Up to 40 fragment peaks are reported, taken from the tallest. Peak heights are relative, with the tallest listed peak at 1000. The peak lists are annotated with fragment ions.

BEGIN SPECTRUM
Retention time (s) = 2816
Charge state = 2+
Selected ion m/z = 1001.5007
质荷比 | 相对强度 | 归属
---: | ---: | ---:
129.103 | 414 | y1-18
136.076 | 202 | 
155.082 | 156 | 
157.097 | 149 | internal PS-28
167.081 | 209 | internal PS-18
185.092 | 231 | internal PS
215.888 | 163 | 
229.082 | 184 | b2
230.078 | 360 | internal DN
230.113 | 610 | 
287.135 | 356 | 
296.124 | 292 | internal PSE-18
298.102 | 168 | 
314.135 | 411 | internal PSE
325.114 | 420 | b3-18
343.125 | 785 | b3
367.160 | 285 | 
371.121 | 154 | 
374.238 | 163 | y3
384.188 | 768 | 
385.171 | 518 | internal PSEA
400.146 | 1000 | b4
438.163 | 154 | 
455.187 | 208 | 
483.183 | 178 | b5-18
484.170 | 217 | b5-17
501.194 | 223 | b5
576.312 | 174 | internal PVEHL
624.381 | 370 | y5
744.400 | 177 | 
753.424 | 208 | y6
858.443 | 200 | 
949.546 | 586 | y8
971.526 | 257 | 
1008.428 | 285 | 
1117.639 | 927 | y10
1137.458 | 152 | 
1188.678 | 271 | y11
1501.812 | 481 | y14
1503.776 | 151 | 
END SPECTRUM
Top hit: (ac)-ADNGTPSEAPAPVEHLNIK
Reliability: confident
Formula: C86H136N24O31 | Calculated mass: 2000.9803 Da | Precursor error: +3.3 ppm | Matched intensity: 66% | Cleavages seen: 10 of 18 | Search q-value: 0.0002 | Neutral mass: 2000.987 Da | Residues the ladder does not order: A1-D2, P6-E8, P10-A11, P12-V13, H15-L16, N17-K19

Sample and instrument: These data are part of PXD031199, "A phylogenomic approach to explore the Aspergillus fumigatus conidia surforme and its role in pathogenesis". Conditions of this sample: material: conidial surface peptides (trypsin shaving); medium: potato dextrose agar. Digestion was done with trypsin. Which instrument? Q Exactive HF.